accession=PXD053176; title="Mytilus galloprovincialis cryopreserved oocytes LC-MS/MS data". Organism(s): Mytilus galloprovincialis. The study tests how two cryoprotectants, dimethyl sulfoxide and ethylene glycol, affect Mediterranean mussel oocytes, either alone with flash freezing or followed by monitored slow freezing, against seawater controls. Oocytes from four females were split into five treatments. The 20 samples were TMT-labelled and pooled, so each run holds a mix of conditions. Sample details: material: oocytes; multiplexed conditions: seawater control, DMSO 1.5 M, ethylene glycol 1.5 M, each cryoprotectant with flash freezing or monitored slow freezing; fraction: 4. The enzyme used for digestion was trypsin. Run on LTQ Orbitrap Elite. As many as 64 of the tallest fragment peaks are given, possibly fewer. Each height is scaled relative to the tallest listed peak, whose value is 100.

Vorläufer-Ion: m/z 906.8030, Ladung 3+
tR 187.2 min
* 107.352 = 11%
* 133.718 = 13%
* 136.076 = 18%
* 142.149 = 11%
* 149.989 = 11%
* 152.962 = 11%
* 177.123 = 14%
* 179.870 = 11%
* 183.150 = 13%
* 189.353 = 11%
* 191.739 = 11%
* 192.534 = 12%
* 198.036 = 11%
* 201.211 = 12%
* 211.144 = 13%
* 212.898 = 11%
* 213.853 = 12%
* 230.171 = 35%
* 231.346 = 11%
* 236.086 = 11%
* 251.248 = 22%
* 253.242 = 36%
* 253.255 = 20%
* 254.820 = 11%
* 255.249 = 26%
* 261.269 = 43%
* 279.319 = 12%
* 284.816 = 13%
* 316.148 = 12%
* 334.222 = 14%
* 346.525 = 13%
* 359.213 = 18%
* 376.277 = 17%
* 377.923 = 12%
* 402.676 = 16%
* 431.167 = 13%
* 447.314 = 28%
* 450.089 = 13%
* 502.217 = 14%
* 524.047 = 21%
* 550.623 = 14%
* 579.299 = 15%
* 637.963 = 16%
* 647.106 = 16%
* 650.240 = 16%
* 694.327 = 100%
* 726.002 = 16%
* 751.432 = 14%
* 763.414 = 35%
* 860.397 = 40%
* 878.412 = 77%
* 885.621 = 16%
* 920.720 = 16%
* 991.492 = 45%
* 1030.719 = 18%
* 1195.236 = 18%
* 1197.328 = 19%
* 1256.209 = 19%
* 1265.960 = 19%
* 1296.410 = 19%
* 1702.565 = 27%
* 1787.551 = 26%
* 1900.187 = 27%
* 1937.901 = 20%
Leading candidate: (tmt)-EGYDPSIISDPLYYLSNDAK(tmt)
Confidence in the match: 90%
Other candidates: none
PTMs: a TMT 6/10/11-plex tag on the N-terminus and a TMT 6/10/11-plex tag on K20; Error: +1.1 ppm; Backbone bonds with an ion: 8 of 19; From protein: long-chain-fatty-acid--CoA ligase (MGAL_10B008817, A0A8B6DD42); Position in protein: 588-607; Protein's organism: Mytilus galloprovincialis; Measured neutral mass: 2717.387 Da; Order not shown by the fragments: G2-Y3, P5-S6, I8-L15, S16-D18
Fragment assignments: {"y1": 376.277, "y2": 447.314, "y5": 763.414, "b1": 359.213, "b3": 579.299, "b4": 694.327, "b6": 878.412, "b7": 991.492, "b6-H2O": 860.397, "int. ISD": 316.148, "Imm-Y": 136.076, "intact tag": 230.171}